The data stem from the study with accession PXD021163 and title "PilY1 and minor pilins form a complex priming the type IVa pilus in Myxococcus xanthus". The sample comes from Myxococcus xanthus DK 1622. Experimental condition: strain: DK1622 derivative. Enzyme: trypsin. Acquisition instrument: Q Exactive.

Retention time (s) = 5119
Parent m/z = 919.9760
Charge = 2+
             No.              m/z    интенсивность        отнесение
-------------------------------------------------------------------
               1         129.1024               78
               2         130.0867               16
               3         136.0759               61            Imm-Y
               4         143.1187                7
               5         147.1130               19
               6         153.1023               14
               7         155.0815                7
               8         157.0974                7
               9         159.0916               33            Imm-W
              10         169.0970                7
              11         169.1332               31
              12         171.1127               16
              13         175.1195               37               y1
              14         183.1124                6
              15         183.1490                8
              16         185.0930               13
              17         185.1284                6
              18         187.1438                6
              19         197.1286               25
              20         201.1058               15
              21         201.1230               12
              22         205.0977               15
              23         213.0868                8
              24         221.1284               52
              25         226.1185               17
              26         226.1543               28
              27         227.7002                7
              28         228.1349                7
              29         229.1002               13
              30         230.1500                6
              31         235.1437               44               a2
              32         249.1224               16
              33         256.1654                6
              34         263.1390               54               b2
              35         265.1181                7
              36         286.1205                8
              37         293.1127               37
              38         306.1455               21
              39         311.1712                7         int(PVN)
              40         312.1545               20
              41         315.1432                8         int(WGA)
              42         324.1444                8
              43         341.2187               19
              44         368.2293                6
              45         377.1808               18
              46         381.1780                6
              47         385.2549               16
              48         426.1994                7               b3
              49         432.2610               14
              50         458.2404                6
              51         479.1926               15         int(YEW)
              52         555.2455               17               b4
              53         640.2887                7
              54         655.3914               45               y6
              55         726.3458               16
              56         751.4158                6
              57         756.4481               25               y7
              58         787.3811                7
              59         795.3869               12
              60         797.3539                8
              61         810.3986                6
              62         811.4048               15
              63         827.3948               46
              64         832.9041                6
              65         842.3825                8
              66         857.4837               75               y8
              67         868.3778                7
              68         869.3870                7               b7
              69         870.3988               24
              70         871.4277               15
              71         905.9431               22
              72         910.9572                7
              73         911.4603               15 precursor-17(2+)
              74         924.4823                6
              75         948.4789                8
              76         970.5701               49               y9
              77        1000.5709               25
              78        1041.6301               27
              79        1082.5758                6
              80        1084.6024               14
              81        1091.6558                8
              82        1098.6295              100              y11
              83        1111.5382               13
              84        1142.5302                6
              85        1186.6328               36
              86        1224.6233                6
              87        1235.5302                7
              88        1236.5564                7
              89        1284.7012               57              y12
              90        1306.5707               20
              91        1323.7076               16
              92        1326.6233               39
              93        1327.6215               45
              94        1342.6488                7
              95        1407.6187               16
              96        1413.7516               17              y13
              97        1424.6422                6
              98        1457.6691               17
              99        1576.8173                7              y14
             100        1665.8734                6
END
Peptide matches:
- YVYEWGAITTPVNLGR (confidence 99%)
Modified residues: none
Molecular formula: C86H127N21O24
Monoisotopic mass: 1837.9363 Da
Precursor mass error: +0.6 ppm
Taxon: Myxococcus xanthus